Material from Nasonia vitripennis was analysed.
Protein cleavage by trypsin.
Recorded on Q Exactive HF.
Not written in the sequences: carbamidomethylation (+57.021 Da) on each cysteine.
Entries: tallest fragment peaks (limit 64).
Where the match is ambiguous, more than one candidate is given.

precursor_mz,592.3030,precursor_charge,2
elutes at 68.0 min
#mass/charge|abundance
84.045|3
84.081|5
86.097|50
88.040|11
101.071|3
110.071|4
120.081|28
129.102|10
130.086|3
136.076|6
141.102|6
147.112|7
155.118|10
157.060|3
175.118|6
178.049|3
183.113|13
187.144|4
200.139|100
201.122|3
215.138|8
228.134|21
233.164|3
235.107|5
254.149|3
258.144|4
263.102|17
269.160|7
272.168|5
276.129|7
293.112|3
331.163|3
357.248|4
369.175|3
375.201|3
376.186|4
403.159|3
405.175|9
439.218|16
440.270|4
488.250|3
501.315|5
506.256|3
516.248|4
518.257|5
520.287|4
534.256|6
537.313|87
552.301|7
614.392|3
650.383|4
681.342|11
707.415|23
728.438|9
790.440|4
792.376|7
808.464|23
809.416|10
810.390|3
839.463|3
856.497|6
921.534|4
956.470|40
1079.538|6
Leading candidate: NIFQEIYEK
Conf.: 99%
Modifications: none
Chemical formula: C55H82N12O17
Theoretical neutral mass: 1182.5921 Da
Matched intensity: 49%
Backbone bonds with an ion: 6 of 8
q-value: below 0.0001
Protein's organism: Nasonia vitripennis
Marked peaks: 147.112 y1 +K, 439.218 y3 +YE, 552.301 y4 +I, 681.342 y5 +E, 956.470 y7 +FQ, 228.134 b2 +NI, 375.201 b3 +F, 129.102 y1-H2O, 130.086 y1-NH3, 258.144 y2-H2O, 792.376 y6-NH3, 200.139 a2, 293.112 int(YE), 405.175 int(FQE), 518.257 int(IFQE), 84.045 E-H2O immonium, 84.081 K-NH3 immonium, 86.097 L/I immonium, 101.071 Q immonium, 120.081 F immonium, 136.076 Y immonium
Looks chimeric with: FDLTGIPPAPR (2+, m/z 592.33): 175.118 y1, 263.102 b2, 376.186 b3, 534.256 b5, 537.313 y5, 707.415 y7, 808.464 y8